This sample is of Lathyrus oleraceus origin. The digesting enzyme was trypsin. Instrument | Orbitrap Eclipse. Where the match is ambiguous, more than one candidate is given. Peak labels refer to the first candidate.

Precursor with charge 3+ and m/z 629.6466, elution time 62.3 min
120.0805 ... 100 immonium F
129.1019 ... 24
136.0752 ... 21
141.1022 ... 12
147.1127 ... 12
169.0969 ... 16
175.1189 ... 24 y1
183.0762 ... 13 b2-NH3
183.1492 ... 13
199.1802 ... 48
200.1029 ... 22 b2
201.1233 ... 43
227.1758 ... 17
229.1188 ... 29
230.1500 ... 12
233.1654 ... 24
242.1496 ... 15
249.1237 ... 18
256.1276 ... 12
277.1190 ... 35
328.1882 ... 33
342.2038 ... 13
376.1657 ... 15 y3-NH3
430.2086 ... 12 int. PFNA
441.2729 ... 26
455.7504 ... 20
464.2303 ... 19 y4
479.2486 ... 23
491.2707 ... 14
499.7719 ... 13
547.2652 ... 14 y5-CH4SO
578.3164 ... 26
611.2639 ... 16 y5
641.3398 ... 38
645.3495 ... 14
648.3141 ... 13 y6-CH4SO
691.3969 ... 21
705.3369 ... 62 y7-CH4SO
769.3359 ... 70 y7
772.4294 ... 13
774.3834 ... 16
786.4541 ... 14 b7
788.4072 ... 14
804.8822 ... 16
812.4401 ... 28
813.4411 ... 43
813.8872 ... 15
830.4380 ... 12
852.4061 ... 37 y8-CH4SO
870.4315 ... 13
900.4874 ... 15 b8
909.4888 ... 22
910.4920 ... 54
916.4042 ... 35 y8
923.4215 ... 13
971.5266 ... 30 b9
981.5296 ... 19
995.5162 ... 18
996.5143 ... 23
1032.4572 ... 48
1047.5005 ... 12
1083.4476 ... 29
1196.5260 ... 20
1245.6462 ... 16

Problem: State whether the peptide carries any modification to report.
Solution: Yes, the peptide has oxidation on M13 and oxidation on M15.

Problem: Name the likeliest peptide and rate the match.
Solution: AQTKLPFNAFGTM[+15.9949]AM[+15.9949]AR
Certainty: confident

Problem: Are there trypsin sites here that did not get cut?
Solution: 1, C-terminal to K4.

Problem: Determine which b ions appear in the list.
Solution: b2, b7, b8 and b9.

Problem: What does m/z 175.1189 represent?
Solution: That peak, m/z 175.1189, is y1: the last residue (R), charge 1+.